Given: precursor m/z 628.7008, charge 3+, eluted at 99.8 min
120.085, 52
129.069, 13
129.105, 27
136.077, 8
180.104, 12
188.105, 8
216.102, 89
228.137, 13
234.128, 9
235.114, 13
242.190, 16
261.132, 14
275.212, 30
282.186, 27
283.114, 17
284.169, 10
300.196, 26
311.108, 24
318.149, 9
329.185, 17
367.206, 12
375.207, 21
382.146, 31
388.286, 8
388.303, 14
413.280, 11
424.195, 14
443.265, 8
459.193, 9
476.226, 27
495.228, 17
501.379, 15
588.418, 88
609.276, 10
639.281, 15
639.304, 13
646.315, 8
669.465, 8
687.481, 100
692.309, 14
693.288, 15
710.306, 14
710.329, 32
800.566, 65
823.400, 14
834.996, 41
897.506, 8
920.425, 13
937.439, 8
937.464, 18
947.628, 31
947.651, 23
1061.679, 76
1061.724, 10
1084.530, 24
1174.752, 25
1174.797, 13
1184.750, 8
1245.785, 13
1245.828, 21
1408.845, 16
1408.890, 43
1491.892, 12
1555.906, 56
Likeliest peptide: TNIM(ox)YAINFLVSLLKK (0.99)
Formula: C88H146N20O23S
Calculated monoisotopic mass: 1883.0590 Da
Intensity explained: 77%
Cleavages seen: 13 of 15
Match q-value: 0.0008
Interpreted peaks: y2 (275.212), y3 (388.286), y4 (501.379), y5 (588.418), y6 (687.481), y7 (800.566), y8 (947.628), y9 (1061.679), y10 (1174.752), y11 (1245.785), y12 (1408.845), y13 (1555.906), y14 2+ (834.996), b2 (216.102), b3 (329.185), b4 (476.226), b5 (639.281), b6 (710.329), b7 (823.400), b8 (937.439), b9 (1084.530), y1-H2O (129.105), y6-H2O (669.465), b4-NH3 (459.193), b6-H2O (692.309), b6-NH3 (693.288), b8-NH3 (920.425), a2 (188.105), int NI (228.137), int LK (242.190), int M(ox)Y-CO (283.114), int LVS (300.196), int M(ox)Y (311.108), int INF (375.207), int M(ox)YA (382.146), int LVSL (413.280), int IM(ox)Y (424.195), int IM(ox)YA (495.228), imm F (120.085), imm Y (136.077)

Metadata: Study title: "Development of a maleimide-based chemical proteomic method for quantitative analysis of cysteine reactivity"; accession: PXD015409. The sample is from Chlamydomonas reinhardtii. The study develops a chemical proteomic method that uses the thiol-specific probe N-propargylmaleimide to label reactive cysteines and quantify site-specific cysteine reactivity. The material is wild-type Chlamydomonas reinhardtii cells grown to mid-log phase. Conditions of this sample: strain: CC-2895 6145c mt-; genotype: wild type; material: cells; medium: Tris-acetate-phosphate (TAP); time: mid-log phase; treatment: N-propargylmaleimide labelling. Cleavage enzyme: trypsin. The data come from TripleTOF 5600.